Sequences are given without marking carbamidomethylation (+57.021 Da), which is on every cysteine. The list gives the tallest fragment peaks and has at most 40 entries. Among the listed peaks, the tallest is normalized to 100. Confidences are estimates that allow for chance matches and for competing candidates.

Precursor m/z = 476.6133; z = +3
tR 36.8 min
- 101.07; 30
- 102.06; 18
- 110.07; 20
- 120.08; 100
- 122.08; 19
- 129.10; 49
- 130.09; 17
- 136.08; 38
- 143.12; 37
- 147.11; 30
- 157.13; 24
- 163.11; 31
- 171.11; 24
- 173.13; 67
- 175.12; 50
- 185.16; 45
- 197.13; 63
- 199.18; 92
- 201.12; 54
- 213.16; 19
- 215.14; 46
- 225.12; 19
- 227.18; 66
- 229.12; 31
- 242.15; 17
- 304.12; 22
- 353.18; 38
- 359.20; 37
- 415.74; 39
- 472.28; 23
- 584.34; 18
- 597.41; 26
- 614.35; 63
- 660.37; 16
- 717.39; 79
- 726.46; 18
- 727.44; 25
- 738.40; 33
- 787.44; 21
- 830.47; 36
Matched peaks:
ion	m/z
y1 +R	175.12
y5	660.37
y6 +G	717.39
y6 2+	359.20
y7 +I	830.47
y7 2+	415.74
y8 2+ +L	472.28
y10-NH3 2+	584.34
b2-H2O	225.12
b3-H2O	353.18
a1	102.06
a2	215.14
imm. Q	101.07
Peptide call: ELQLLIGELKDR via the M+1 peak (fairly confident)
Mods: none; Elemental formula: C63H111N17O20; Matched intensity: 30%; Neutral mass: 1426.818 Da (M+1 peak); Residues whose order the peaks leave open: E1-L4, E8-D11

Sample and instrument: Biological source: Pocillopora acuta. The sample was digested using trypsin. Fragmentation by HCD; spectra measured on Q Exactive HF.